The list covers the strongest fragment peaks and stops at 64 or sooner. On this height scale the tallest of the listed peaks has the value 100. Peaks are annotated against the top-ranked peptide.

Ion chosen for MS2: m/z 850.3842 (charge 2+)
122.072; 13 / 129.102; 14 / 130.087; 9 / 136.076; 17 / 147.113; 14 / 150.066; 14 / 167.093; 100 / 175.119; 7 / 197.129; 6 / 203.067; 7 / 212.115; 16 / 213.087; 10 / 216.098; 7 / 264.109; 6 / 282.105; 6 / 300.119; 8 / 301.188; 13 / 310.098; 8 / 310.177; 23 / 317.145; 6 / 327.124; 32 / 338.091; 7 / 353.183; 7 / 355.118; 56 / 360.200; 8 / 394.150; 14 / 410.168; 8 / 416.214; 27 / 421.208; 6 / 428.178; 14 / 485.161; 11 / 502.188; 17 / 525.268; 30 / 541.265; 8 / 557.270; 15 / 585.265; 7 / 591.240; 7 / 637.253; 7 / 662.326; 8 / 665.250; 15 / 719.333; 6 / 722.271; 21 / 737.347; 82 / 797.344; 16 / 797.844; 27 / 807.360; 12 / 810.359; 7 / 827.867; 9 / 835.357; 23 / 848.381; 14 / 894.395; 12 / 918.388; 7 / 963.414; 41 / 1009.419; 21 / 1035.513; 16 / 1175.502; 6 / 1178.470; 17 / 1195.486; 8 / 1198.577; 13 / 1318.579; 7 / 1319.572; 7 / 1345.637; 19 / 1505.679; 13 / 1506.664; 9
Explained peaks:
129.102	y1-H2O
130.087	y1-NH3
136.076	immonium Y
147.113	y1
167.093	a1
203.067	internal-DS
213.087	internal-PD
216.098	internal-SQ
300.119	internal-PDS
310.177	y2
327.124	a2
355.118	b2
421.208	y3-NH3
428.178	internal-QPDS
502.188	b3
525.268	y4
591.240	internal-PDSQY
637.253	a4
665.250	b4
719.333	y6-H2O
722.271	b5
737.347	y6
807.360	a6
835.357	b6
848.381	y7-NH3
963.414	b7
1035.513	y9
1175.502	b9
1198.577	y10
1345.637	y11
1505.679	y12
Top hit: [Carbamidomethyl]-HC[Carbamidomethyl]FYGLQPDSQYK
Conf.: 0.70
Other possibilities: H[Carbamidomethyl]C[Carbamidomethyl]FYGLQPDSQYK (0.20)
Same sequence; the site is what is uncertain.
Measured neutral mass: 1698.754 Da

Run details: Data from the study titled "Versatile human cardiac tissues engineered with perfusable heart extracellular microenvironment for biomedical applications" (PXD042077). The sample was prepared from Sus scrofa domesticus. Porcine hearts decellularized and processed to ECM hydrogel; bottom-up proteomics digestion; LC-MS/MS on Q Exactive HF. Proteins were cut into peptides with trypsin. MS/MS on Q Exactive HF, fragmentation by HCD.